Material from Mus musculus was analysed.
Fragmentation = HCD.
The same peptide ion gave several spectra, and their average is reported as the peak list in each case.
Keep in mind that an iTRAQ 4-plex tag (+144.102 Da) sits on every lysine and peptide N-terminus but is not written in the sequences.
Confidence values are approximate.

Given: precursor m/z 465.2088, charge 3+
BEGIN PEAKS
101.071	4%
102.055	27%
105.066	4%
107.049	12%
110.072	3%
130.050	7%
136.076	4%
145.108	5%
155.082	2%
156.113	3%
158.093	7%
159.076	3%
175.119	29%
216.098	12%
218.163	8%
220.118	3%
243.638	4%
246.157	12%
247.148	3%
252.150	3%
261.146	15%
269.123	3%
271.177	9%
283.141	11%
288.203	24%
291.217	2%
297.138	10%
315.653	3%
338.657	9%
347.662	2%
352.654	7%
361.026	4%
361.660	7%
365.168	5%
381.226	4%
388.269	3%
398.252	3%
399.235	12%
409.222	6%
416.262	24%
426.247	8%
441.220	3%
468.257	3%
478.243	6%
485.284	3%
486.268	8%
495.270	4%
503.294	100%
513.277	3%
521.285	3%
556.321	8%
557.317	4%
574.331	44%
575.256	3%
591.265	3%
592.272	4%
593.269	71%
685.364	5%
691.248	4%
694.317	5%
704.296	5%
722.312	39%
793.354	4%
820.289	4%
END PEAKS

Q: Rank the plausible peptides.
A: TYS[Phospho]DEASQLR
Estimated confidence: confident, 99%

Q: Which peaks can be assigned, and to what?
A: Imm-Q (101.071) | Imm-E (102.055) | Imm-Y (136.076) | tag ion (145.108) | y1-NH3 (158.093) | int AS (159.076) | y1 (175.119) | int SQ (216.098) | a1 (218.163) | y4-NH3^2 (243.638) | b1 (246.157) | y4^2 (252.150) | y2-NH3 (271.177) | y2 (288.203) | a2 (381.226) | y3-H2O (398.252) | y3-NH3 (399.235) | b2 (409.222) | y3 (416.262) | b3-H3PO4 (478.243) | y4-H2O (485.284) | y4-NH3 (486.268) | y4 (503.294) | y5-H2O (556.321) | y5-H2O iso1 (557.317) | y5 (574.331) | b4-H3PO4 (593.269) | y6-H2O (685.364) | b4 (691.248) | b5-H3PO4 (722.312) | b6-H3PO4 (793.354) | b5 (820.289)